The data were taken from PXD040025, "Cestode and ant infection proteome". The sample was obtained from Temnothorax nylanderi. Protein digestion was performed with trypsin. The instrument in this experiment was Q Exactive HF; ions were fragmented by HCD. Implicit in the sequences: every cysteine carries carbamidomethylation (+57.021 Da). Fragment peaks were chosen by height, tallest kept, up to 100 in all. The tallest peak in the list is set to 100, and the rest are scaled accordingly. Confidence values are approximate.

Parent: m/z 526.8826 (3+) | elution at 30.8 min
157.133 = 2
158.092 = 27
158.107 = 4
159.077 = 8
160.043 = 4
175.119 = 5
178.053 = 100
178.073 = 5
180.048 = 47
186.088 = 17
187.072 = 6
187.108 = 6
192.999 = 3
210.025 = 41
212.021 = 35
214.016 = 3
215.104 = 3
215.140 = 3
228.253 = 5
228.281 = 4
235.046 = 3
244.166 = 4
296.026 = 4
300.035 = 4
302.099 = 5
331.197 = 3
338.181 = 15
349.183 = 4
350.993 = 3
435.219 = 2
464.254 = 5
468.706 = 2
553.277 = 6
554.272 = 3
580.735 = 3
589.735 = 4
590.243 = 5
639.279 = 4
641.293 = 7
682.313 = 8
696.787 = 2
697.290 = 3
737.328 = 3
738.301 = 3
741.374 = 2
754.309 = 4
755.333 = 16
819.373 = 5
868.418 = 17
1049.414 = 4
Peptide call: ADDVEDDHEGFSSR
Probability correct: 99%
Lower-ranked matches: none close
Chemical formula: C63H91N19O29
Precursor mass error: +1.9 ppm
Bond coverage: 10 of 13
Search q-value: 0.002
Cleavage: one end was not made by the enzyme
Peak identities: 158.092 (y1-NH3), 159.077 (a2), 175.119 (y1), 187.072 (b2), 302.099 (b3), 349.183 (y3), 553.277 (y5), 580.735 (y10-H2O++), 589.735 (y10++), 639.279 (y11++), 682.313 (y6), 696.787 (y12++), 697.290 (y12++ iso1), 754.309 (y13++), 819.373 (y7), 1049.414 (y9)